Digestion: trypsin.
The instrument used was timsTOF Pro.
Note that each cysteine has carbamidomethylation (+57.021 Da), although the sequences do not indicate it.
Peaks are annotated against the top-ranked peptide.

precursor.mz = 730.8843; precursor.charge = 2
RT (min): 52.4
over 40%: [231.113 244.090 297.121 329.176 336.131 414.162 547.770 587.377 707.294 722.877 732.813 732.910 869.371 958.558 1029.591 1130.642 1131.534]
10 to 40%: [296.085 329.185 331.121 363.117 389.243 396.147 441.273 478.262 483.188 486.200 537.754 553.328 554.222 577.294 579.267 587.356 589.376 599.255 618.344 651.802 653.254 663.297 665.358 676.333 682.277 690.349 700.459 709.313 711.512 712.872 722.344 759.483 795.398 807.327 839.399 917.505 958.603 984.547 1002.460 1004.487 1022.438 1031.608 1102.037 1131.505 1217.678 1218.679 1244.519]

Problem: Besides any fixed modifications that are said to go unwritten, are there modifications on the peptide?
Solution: No, none to report.

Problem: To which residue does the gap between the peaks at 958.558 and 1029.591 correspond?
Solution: Between the peaks lies a gap of 71.033, matching alanine (A), for which the residue mass is 71.037.

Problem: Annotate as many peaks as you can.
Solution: 244.090: b(2)+; 331.121: b(3)+; 389.243: y(3)+; 414.162: b(4)-H2O+; 441.273: internal IVVE; 587.377: y(5)+; 700.459: y(6)+; 958.558: y(9)+; 1029.591: y(10)+; 1130.642: y(11)+; 1217.678: y(12)+; 1218.679: y(12)+ isotope

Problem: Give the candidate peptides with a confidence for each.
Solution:
1. DQSTANSGIVVELK [0.99]

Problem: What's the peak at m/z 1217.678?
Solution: The peak at m/z 1217.678 comes from y(12)+, that is, the last 12 residues (STANSGIVVELK), charge 1+.